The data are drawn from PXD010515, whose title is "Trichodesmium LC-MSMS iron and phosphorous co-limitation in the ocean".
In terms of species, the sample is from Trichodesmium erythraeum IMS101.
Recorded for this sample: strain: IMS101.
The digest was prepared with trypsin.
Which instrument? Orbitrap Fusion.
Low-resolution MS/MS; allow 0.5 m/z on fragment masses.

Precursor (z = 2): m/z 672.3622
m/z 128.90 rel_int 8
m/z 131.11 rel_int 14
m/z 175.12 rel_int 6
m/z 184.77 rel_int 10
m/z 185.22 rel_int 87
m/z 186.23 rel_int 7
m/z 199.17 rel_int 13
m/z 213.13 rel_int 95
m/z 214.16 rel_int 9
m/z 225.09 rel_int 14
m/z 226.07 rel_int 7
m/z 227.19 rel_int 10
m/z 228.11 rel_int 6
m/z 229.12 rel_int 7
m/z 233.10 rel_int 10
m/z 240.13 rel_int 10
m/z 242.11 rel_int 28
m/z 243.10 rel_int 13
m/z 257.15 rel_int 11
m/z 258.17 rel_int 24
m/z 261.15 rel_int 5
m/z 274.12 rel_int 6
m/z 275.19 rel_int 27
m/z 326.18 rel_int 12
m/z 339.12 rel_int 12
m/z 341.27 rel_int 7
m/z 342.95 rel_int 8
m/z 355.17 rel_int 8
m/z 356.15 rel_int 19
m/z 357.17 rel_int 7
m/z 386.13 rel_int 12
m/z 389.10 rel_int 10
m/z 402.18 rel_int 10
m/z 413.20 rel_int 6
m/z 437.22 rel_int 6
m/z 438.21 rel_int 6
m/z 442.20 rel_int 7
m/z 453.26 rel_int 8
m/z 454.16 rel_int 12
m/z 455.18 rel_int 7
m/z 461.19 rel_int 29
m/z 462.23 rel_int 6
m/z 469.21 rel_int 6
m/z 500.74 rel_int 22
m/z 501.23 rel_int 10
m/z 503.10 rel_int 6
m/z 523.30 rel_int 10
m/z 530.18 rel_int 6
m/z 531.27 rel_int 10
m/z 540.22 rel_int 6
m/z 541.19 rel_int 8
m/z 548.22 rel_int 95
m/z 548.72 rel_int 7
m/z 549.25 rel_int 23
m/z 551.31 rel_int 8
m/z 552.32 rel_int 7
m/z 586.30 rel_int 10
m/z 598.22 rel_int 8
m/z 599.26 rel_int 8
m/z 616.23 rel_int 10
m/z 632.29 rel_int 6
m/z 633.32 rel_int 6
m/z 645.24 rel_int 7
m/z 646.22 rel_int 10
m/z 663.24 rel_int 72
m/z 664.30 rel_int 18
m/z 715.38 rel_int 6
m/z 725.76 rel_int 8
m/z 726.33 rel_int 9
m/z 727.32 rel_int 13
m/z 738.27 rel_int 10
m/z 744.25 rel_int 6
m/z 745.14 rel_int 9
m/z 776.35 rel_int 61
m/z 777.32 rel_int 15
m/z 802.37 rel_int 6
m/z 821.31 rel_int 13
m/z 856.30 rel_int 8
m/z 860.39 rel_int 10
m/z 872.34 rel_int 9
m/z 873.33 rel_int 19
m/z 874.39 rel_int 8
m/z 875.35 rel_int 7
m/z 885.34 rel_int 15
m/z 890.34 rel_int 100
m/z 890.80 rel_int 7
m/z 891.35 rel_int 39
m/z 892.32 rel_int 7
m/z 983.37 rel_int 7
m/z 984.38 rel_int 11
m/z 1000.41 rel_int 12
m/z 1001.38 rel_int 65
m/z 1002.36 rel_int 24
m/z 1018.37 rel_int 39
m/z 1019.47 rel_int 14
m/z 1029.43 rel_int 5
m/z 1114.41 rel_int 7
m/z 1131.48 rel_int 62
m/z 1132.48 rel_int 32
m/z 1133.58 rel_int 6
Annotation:
- 275.19: y2
- 461.19: y4
- 548.22: y5
- 663.24: y6
- 776.35: y7
- 890.34: y8
- 1018.37: y9
- 1131.48: y10
- 213.13: b2
- 326.18: b3
- 454.16: b4
- 257.15: y2-H2O
- 386.13: y3-H2O
- 530.18: y5-H2O
- 645.24: y6-H2O
- 646.22: y6-NH3
- 872.34: y8-H2O
- 873.33: y8-NH3
- 1000.41: y9-H2O
- 1001.38: y9-NH3
- 1114.41: y10-NH3
- 437.22: b4-NH3
- 551.31: b5-NH3
- 185.22: a2
- 540.22: a5
- 462.23: y4 13C
- 664.30: y6 13C
- 777.32: y7 13C
- 874.39: y8-NH3 13C
- 1002.36: y9-NH3 13C
- 1019.47: y9 13C
- 1132.48: y10 13C
Proposed sequence: VLLQNLDSGEQK
Confidence in the match: confident
Formula: C57H98N16O21 | Theoretical neutral mass: 1342.7092 Da | Precursor mass error: +0.4 ppm | Matched intensity: 59% | Bonds covered: 8 of 11 | Observed mass: 1342.710 Da